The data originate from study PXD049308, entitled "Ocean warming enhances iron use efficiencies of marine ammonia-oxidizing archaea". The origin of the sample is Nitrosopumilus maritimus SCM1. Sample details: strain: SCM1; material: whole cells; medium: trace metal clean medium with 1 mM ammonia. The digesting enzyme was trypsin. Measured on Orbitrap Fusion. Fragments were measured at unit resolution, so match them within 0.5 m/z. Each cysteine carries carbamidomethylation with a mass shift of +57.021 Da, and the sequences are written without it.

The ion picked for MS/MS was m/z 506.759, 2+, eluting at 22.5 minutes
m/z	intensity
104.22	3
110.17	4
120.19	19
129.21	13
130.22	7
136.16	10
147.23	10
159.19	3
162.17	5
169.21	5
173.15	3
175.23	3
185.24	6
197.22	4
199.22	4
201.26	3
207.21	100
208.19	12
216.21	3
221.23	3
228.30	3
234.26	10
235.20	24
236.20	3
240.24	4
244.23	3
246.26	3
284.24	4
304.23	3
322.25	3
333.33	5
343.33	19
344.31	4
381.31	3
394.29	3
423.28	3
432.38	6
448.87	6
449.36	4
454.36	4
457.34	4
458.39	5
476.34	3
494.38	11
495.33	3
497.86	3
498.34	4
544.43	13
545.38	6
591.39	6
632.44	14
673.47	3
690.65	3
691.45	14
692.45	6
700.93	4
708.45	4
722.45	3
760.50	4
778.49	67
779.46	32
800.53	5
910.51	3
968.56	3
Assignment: SFSFSNPVK
Confidence: 0.99
Other contenders: none
Mods: none
Molecular formula: C47H69N11O14
Calculated monoisotopic mass: 1011.5025 Da
Intensity explained: 62%
Cleavages seen: 7 of 8
From protein: Pre-mRNA processing ribonucleoprotein, binding domain protein (Nmar_1391, A9A3M5)
Residues: 22-30
Species: Nitrosopumilus maritimus
Observed mass: 1011.503 Da
Order not shown by the fragments: S1-F2
Fragment annotation:
ion	m/z
immonium F	120.19
y1-H2O	129.21
y1	147.23
a2	207.21
y2-H2O	228.30
b2	235.20
y2	246.26
b3-H2O	304.23
b3	322.25
y3	343.33
y4	457.34
p-H2O 2+	497.86
y5	544.43
y5 M+1	545.38
y6-H2O	673.47
y6	691.45
y6 M+1	692.45
y7-H2O	760.50
y7	778.49
y7 M+1	779.46